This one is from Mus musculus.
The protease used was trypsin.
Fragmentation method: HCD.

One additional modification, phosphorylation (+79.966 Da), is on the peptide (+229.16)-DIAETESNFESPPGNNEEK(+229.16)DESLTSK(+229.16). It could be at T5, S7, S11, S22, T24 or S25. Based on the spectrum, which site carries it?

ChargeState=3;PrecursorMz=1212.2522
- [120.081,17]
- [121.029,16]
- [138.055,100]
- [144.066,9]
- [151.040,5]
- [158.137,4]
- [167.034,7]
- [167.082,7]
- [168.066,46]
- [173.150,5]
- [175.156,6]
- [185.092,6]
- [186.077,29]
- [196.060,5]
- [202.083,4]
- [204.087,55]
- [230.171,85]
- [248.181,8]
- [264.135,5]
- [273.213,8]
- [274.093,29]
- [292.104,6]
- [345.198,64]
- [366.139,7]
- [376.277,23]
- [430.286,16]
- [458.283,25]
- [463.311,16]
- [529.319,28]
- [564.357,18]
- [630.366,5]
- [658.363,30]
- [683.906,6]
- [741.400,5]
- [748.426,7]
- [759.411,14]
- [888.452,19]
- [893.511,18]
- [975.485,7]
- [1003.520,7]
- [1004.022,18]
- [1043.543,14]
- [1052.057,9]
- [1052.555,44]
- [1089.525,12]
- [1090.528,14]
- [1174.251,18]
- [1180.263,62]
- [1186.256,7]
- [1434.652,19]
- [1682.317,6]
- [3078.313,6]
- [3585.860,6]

b7 at 975.485 and b8 at 1089.525 can be matched with the modification on S11, but not with it on S7. The observation of b5 at 759.411, b6 at 888.452 and b8 at 1089.525 is consistent with S11 and inconsistent with T5. Judged by y6 at 893.511, y14 2+ at 1003.520 and y15 2+ at 1052.057, the fit is to S11 and not to S22. The site turns out to be S11: (+229.16)-DIAETESNFES(+79.97)PPGNNEEK(+229.16)DESLTSK(+229.16).

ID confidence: confident, 99%
Annotation:
m/z 120.081: Imm-F
m/z 230.171: whole tag
m/z 345.198: b1
m/z 376.277: y1
m/z 430.286: a2
m/z 458.283: b2
m/z 463.311: y2
m/z 529.319: b3
m/z 564.357: y3
m/z 630.366: a4
m/z 658.363: b4
m/z 741.400: b5-H2O
m/z 759.411: b5
m/z 888.452: b6
m/z 893.511: y6
m/z 975.485: b7
m/z 1003.520: y14 2+
m/z 1043.543: y15-NH3 2+
m/z 1052.057: y15 2+
m/z 1089.525: b8
m/z 1090.528: b8 M+1
m/z 1434.652: b11-H3PO4